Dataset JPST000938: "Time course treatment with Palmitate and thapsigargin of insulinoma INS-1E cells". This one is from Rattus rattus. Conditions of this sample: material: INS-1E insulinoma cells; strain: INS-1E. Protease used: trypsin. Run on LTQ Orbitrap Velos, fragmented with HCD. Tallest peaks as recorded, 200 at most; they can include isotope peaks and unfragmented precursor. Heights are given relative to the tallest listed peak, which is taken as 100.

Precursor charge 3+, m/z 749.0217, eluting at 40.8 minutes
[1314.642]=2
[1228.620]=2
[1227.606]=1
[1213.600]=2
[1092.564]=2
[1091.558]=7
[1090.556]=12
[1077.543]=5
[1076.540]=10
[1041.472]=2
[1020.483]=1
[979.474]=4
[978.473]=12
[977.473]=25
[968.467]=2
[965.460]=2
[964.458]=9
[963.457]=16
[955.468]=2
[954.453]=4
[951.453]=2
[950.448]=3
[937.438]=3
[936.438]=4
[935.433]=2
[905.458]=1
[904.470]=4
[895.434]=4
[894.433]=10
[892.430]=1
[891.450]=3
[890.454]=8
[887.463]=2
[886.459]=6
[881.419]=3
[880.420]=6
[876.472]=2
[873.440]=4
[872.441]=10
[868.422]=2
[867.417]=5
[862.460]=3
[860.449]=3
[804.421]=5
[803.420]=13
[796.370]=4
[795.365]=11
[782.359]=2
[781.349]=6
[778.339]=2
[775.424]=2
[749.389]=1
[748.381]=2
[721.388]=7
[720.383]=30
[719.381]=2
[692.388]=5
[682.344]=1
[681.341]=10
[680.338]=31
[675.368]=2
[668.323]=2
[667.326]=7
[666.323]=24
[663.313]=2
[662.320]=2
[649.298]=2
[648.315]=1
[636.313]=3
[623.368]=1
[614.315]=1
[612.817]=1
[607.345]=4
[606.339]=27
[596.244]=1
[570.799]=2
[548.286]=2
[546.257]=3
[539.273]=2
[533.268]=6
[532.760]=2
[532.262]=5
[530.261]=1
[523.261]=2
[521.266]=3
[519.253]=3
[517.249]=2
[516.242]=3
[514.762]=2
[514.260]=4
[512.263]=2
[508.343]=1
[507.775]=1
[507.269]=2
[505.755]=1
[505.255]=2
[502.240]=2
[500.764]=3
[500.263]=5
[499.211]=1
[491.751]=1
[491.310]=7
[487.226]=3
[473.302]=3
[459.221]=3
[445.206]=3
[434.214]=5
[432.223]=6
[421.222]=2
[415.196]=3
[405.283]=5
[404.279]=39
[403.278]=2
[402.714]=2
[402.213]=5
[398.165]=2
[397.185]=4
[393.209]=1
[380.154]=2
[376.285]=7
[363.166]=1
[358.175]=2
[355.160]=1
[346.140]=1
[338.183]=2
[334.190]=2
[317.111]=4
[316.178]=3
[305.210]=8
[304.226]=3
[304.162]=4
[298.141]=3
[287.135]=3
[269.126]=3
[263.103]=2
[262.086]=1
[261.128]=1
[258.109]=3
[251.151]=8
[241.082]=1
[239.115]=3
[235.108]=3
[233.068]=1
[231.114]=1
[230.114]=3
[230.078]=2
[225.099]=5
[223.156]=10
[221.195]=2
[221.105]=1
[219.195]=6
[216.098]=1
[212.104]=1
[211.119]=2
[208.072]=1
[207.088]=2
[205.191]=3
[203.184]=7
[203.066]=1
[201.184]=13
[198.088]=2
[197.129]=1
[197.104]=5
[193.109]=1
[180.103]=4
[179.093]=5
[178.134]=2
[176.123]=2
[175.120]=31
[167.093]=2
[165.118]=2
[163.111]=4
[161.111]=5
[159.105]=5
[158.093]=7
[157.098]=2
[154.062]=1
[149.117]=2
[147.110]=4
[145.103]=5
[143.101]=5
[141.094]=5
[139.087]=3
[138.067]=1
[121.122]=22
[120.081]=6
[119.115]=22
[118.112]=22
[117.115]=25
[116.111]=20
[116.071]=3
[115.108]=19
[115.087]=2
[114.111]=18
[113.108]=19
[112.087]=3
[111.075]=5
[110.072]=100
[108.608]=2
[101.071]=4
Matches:
1. (+304.21)-VSDNM(+15.99)SHLM(+15.99)VDFTQER (prob. 0.99)
Mods: an iTRAQ 8-plex tag on the N-terminus, oxidation on M5 and oxidation on M9
Formula: C86[13C]7H149N26[15N]O33S2
Protein match: Fibronectin type III and SPRY domain-containing protein 1 (Fsd1, A0A9K3Y875)
Position in protein: 138-153
Fragment assignments:
mz,ion
110.07,imm. H
404.28,b1+
680.34,y5+
175.12,y1+
720.38,b4+
606.34,b3+
977.47,y8-CH4SO+
117.12,reporter
119.12,reporter
118.11,reporter
121.12,reporter
116.11,reporter
113.11,reporter
115.11,reporter
114.11,reporter
803.42,b5-CH4SO+
1090.56,y9-CH4SO+
978.47,y8-CH4SO+ isotope
795.37,y6+
681.34,y5+ isotope
223.16,int HL-CO
894.43,y7+
305.21,cleaved tag
890.45,b6-CH4SO+
251.15,int HL
1091.56,y9-CH4SO+ isotope
158.09,y1-NH3+
376.29,a1+
721.39,b4+ isotope
491.31,b2+
432.22,y3+
533.27,y4+
197.10,int SH-CO
405.28,b1+ isotope
867.42,b5+
111.08,imm. H isotope
225.10,int SH
692.39,a4+
804.42,b5-CH4SO+ isotope
895.43,y7+ isotope
607.35,b3+ isotope
304.16,y2+
979.47,y8-CH4SO+ 2nd isotope
936.44,b6-H2O+
796.37,y6+ isotope
101.07,imm. Q
954.45,b6+
317.11,int SDN
516.24,y4-NH3+
891.45,b6-CH4SO+ isotope
235.11,int DF-CO
287.14,y2-NH3+
415.20,y3-NH3+
112.09,imm. R-NH3
937.44,b6-H2O+ isotope
546.26,b7++
473.30,b2-H2O+
230.11,int TQ
258.11,int QE
868.42,b5+ isotope
338.18,int SHL
1092.56,y9-CH4SO+ 2nd isotope
662.32,y5-H2O+
663.31,y5-NH3+
1041.47,y8+
207.09,int SH-H2O
1314.64,y11-CH4SO+
230.08,int DN
517.25,y4-NH3+ isotope
263.10,int DF
176.12,y1+ isotope
955.47,b6+ isotope
1228.62,y10-CH4SO+ isotope
778.34,y6-NH3+
682.34,y5+ 2nd isotope
203.07,int SD
1227.61,y10-CH4SO+
261.13,int LM(+15.99)
212.10,int TQ-H2O
262.09,int NM(+15.99)